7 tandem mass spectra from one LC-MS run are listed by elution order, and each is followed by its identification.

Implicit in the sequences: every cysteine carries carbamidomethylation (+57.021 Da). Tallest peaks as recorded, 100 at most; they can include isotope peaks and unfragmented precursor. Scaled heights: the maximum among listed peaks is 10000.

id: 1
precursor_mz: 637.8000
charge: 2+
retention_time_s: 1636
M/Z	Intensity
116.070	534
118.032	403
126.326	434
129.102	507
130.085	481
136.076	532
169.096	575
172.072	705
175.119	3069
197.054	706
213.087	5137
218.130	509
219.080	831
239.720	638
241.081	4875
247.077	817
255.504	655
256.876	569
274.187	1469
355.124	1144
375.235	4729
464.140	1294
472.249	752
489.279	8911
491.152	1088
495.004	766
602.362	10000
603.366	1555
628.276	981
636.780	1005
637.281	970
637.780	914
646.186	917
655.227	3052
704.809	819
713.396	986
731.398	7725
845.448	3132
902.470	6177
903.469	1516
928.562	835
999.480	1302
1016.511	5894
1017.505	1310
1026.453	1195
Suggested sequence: [Acetyl]-TDNGNELNTVR (confidence 99%)
Fragment annotation: 602.362 y5, 489.279 y4, 731.398 y6, 902.470 y8, 1016.511 y9, 241.081 b2-H2O, 375.235 y3, 845.448 y7, 175.119 y1, 655.227 b6-H2O, 603.366 y5 M+1, 903.469 y8 M+1, 274.187 y2, 999.480 y9-NH3, 355.124 b3-H2O, 713.396 y6-H2O, 472.249 y4-NH3, 172.072 int NG, 116.070 a1

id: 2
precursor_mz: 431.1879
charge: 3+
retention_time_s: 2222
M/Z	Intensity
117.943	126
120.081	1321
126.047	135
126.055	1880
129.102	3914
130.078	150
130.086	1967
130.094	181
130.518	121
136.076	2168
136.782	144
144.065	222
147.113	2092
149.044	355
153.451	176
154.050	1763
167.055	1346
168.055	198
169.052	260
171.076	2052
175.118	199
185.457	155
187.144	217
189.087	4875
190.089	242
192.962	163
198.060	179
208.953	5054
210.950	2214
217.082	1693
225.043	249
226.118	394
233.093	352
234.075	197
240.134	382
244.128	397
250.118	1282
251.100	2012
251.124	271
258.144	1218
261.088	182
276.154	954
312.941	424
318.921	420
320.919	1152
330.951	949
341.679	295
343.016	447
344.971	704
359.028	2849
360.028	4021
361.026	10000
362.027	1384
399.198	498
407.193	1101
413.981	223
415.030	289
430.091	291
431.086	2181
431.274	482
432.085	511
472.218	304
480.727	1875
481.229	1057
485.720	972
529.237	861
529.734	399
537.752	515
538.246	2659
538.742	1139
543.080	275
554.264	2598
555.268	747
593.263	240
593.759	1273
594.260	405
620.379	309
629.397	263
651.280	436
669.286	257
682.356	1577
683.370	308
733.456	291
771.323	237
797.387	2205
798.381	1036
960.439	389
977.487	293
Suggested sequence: SEN[Deamidated]YDKFMEK (confidence 99%)
Fragment annotation: 189.087 a2, 129.102 y1-H2O, 538.246 y8++, 554.264 y4, 797.387 y6, 136.076 imm. Y, 147.113 y1, 130.086 y1-NH3, 480.727 y7++, 217.082 b2, 682.356 y5, 120.081 imm. F, 593.759 y9-H2O++, 258.144 y2-H2O, 538.742 y8++ M+1, 407.193 y3, 481.229 y7++ M+1, 276.154 y2, 529.237 y8-H2O++, 555.268 y4 M+1, 399.198 y6++, 594.260 y9-H2O++ M+1, 529.734 y8-H2O++ M+1, 960.439 y7, 472.218 y7-NH3++, 341.679 y5++, 190.089 a2 M+1

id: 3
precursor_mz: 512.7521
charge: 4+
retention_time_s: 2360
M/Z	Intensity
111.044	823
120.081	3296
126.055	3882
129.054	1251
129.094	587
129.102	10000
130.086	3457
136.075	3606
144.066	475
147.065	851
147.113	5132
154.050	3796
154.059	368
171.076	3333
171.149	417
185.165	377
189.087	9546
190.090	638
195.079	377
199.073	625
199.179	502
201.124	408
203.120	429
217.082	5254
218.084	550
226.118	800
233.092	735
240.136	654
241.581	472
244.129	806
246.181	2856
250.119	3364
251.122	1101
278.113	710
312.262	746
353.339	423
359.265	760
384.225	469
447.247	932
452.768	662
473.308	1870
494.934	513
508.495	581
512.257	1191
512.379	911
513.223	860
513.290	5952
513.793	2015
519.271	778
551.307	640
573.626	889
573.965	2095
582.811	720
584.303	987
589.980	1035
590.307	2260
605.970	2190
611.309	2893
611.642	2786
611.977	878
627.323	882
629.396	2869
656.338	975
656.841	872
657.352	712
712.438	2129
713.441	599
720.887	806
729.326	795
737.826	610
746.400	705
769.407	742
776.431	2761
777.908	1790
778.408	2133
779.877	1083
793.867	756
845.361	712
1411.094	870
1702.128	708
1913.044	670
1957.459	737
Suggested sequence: SENYDKFMEKM[Oxidation]GVNIVK (confidence 99%)
Fragment annotation: 129.102 y1-H2O, 189.087 a2, 217.082 b2, 147.113 y1, 136.075 imm. Y, 130.086 y1-NH3, 250.119 int NY-CO, 120.081 imm. F, 611.309 y15+++, 629.396 y6, 246.181 y2, 611.642 y15+++ M+1, 776.431 y7, 778.408 y13++ M+1, 712.438 y7-CH4SO, 473.308 y4, 777.908 y13++, 251.122 int NY-CO M+1, 656.338 y11++, 611.977 y15+++ M+2, 656.841 y11++ M+1, 244.129 int DK, 359.265 y3, 582.811 y10++, 845.361 b14++, 278.113 int NY, 452.768 y8++, 190.090 a2 M+1, 199.073 b2-H2O, 713.441 y7-CH4SO M+1, 508.495 p-NH3++++, 218.084 b2 M+1, 384.225 int GVNI

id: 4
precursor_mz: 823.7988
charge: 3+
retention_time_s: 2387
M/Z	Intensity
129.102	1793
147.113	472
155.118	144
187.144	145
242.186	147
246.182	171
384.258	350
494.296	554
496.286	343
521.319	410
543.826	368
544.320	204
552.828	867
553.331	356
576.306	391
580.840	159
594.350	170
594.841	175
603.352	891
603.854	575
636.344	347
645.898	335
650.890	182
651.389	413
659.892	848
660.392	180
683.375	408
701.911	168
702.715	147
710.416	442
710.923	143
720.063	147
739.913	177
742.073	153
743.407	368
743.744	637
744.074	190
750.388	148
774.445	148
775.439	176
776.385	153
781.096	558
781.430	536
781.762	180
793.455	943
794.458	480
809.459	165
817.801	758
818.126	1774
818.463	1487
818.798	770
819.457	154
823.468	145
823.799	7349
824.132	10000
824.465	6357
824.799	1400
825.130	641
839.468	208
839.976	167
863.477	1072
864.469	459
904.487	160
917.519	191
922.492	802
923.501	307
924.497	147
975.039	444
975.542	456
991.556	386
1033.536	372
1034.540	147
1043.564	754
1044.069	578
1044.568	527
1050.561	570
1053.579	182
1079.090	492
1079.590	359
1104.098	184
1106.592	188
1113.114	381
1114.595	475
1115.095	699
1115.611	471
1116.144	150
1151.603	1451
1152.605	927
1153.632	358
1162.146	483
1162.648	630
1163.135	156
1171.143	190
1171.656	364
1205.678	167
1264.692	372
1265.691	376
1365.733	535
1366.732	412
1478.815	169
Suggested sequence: KLAAHDNLKLTITQEGNKFTVK (confidence 99%)
Fragment annotation: 824.132 p+++ M+1, 823.799 p+++, 824.465 p+++ M+2, 129.102 y1-H2O, 818.126 p-NH3+++, 818.463 p-NH3+++ M+1, 1151.603 y10, 824.799 p+++ M+3, 863.477 b8, 793.455 y7, 1152.605 y10 M+1, 603.352 b11++, 552.828 b10++, 659.892 b12++, 922.492 y8, 818.798 p-NH3+++ M+2, 817.801 p-H2O+++, 1043.564 y18++, 1115.095 y20++ M+1, 743.744 y20+++ M+1, 1162.648 b21++ M+1, 1044.069 y18++ M+1, 603.854 b11++ M+1, 1050.561 y9, 781.096 y21+++, 494.296 y4, 781.430 y21+++ M+1, 1365.733 y12, 1044.568 y18++ M+2, 1079.090 y19++, 1162.146 b21++, 794.458 y7 M+1, 1114.595 y20++, 147.113 y1, 975.542 y17++ M+1, 975.039 y17++, 710.416 b13++, 651.389 b12-NH3++, 1366.732 y12 M+1, 521.319 b5, 683.375 y12++, 576.306 y10++, 991.556 b9, 1265.691 y11 M+1, 1033.536 y9-NH3, 1264.692 y11, 543.826 b10-H2O++, 743.407 y20+++, 1079.590 y19++ M+1, 1153.632 b21-NH3++, 553.331 b10++ M+1, 384.258 b4, 636.344 b6, 496.286 b9++, 923.501 y8 M+1, 544.320 b10-NH3++, 917.519 y16++, 744.074 y20+++ M+2, 1171.143 y21++, 1104.098 b20-NH3++, 650.890 b12-H2O++, 1053.579 b19-NH3++, 660.392 b12++ M+1, 781.762 y21+++ M+2, 739.913 y13++, 775.439 y7-H2O, 594.841 b11-NH3++, 246.182 y2, 594.350 b11-H2O++, 1478.815 y13, 701.911 b13-NH3++, 1205.678 b11, 904.487 y8-H2O, 750.388 b7, 774.445 b14++, 242.186 b2, 1034.540 y9-NH3 M+1, 924.497 y8 M+2, 710.923 b13++ M+1

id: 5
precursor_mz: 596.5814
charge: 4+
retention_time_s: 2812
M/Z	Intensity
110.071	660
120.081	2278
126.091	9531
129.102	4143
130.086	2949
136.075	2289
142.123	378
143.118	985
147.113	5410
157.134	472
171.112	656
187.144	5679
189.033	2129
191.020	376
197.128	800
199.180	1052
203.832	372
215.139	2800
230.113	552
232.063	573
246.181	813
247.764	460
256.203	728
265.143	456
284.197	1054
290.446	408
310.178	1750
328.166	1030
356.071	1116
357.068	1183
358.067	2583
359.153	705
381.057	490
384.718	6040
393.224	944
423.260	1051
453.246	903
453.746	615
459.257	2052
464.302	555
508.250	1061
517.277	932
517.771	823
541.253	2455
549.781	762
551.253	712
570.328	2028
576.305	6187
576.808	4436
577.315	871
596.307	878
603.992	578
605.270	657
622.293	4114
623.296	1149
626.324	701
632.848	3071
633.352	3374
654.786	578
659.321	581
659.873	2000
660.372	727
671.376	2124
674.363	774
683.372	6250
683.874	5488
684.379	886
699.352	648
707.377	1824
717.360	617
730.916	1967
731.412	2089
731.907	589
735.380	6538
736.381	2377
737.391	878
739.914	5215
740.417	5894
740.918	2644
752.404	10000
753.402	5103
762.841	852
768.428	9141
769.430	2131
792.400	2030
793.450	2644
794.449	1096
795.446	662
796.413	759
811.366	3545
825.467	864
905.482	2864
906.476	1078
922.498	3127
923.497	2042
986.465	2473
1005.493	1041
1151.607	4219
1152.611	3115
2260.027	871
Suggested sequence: LAAHDNLK[Acetyl]LTITQEGNKFTVK (confidence 99%)
Fragment annotation: 126.091 imm. K(ac)-NH3, 735.380 b7, 683.372 y12++, 576.305 y10++, 740.417 y13++ M+1, 683.874 y12++ M+1, 147.113 y1, 739.914 y13++, 576.808 y10++ M+1, 1151.607 y10, 129.102 y1-H2O, 622.293 b6, 633.352 y11++ M+1, 922.498 y8, 1152.611 y10 M+1, 632.848 y11++, 130.086 y1-NH3, 905.482 b8, 740.918 y13++ M+2, 793.450 y7, 736.381 b7 M+1, 120.081 imm. F, 731.412 b13++, 923.497 y8 M+1, 730.916 y13-H2O++, 623.296 b6 M+1, 794.449 y7 M+1, 508.250 b5, 143.118 imm. K(ac), 393.224 b4, 453.246 b8++, 684.379 y12++ M+2, 737.391 b7 M+2, 577.315 y10++ M+2, 246.181 y2, 674.363 y12-H2O++, 359.153 int TQE, 795.446 y7 M+2, 110.071 imm. H, 605.270 b6-NH3, 717.360 b7-H2O, 453.746 b8++ M+1, 731.907 b13++ M+1, 157.134 a2

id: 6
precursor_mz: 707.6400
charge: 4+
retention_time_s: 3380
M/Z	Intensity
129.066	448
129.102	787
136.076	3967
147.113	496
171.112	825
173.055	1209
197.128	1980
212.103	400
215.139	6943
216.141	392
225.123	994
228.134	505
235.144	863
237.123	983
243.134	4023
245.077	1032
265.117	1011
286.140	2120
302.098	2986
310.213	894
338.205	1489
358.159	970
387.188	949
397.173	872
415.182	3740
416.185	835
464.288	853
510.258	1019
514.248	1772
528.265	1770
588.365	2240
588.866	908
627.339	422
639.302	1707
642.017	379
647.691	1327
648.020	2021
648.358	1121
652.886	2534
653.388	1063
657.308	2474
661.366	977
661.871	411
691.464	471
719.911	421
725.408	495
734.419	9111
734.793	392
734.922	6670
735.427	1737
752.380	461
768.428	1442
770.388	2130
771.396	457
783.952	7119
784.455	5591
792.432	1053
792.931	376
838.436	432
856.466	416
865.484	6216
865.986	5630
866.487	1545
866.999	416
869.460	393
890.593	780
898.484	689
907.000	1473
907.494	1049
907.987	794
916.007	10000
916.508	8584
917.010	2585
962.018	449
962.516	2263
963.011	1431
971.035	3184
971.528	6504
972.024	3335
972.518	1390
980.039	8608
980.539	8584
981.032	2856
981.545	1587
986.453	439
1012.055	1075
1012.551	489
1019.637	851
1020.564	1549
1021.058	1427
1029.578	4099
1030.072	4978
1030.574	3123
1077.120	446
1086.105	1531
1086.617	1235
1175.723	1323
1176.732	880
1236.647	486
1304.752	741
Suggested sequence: EIIGDELVQTYVYEGVEAKRIFKK (confidence 99%)
Fragment annotation: 916.007 y15++, 734.419 y12++, 980.039 y16++, 916.508 y15++ M+1, 980.539 y16++ M+1, 783.952 y13++, 215.139 a2, 734.922 y12++ M+1, 971.528 y16-NH3++, 865.484 y14++, 865.986 y14++ M+1, 784.455 y13++ M+1, 1030.072 y17++ M+1, 1029.578 y17++, 243.134 b2, 136.076 imm. Y, 415.182 int IGDE, 972.024 y16-NH3++ M+1, 971.035 y16-H2O++, 1030.574 y17++ M+2, 302.098 int GDE, 917.010 y15++ M+2, 652.886 y11++, 657.308 b6, 588.365 y10++, 770.388 b7, 286.140 int IGD, 528.265 b5, 735.427 y12++ M+2, 639.302 b6-H2O, 1020.564 y17-H2O++, 866.487 y14++ M+2, 1086.105 y18++, 338.205 b3-H2O, 907.000 y15-H2O++, 1021.058 y17-H2O++ M+1, 972.518 y16-NH3++ M+2, 1175.723 y10, 173.055 int GD, 653.388 y11++ M+1, 907.494 y15-H2O++ M+1, 245.077 int DE, 510.258 b5-H2O, 265.117 int TY, 225.123 b2-H2O, 237.123 int TY-CO, 358.159 int DEL, 588.866 y10++ M+1, 1176.732 y10 M+1, 1019.637 y8, 416.185 int IGDE M+1, 171.112 int IG, 129.102 y1-H2O, 890.593 y7, 228.134 int VQ, 147.113 y1, 725.408 y12-H2O++, 1236.647 y21++, 691.464 y5, 752.380 b7-H2O, 771.396 b7 M+1, 869.460 b8, 216.141 a2 M+1

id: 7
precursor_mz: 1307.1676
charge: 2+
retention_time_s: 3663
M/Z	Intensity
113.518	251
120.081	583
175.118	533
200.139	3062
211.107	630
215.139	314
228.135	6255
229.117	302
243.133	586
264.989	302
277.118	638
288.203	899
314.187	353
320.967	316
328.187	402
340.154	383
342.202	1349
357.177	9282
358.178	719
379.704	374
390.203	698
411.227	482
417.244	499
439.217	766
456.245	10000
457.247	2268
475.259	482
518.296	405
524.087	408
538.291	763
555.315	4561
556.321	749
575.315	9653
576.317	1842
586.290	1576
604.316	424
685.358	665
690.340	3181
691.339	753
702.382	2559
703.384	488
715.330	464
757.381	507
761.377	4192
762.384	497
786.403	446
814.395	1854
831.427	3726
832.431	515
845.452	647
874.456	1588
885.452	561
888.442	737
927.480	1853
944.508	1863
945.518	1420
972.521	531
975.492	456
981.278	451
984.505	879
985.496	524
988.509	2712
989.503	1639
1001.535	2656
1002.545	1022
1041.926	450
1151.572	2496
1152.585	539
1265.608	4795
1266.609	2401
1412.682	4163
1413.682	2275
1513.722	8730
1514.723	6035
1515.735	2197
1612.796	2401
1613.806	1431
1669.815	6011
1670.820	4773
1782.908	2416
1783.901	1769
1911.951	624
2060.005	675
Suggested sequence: NIEVVFELGVTFNYNLADGTELR (confidence 99%)
Fragment annotation: 456.245 b4, 575.315 y5, 357.177 b3, 1513.722 y13, 228.135 b2, 1514.723 y13 M+1, 1669.815 y15, 1265.608 y11, 1670.820 y15 M+1, 555.315 b5, 761.377 y7, 1412.682 y12, 831.427 b7, 690.340 y6, 200.139 a2, 988.509 y9, 1001.535 b9, 702.382 b6, 1151.572 y10, 1782.908 y16, 1266.609 y11 M+1, 1612.796 y14, 1413.682 y12 M+1, 457.247 b4 M+1, 1515.735 y13 M+2, 944.508 b8, 814.395 b7-NH3, 927.480 b8-NH3, 576.317 y5 M+1, 1783.901 y16 M+1, 989.503 y9 M+1, 874.456 y8, 1613.806 y14 M+1, 945.518 b8 M+1, 342.202 int IEV, 1002.545 b9 M+1, 288.203 y2, 984.505 b9-NH3, 439.217 b4-NH3, 538.291 b5-NH3, 691.339 y6 M+1, 556.321 b5 M+1, 358.178 b3 M+1, 390.203 int FEL, 685.358 b6-NH3, 277.118 int FE, 211.107 b2-NH3, 1911.951 y17, 243.133 int IE, 120.081 imm. F, 1152.585 y10 M+1, 175.118 y1, 832.431 b7 M+1, 417.244 y3, 762.384 y7 M+1, 703.384 b6 M+1, 475.259 int EVVF, 518.296 y4, 328.187 int EVV, 340.154 b3-NH3, 215.139 int IE-CO, 229.117 int EV

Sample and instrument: The sample originates from Homo sapiens. Proteins were digested with trypsin. Tandem mass spectra were obtained by HCD.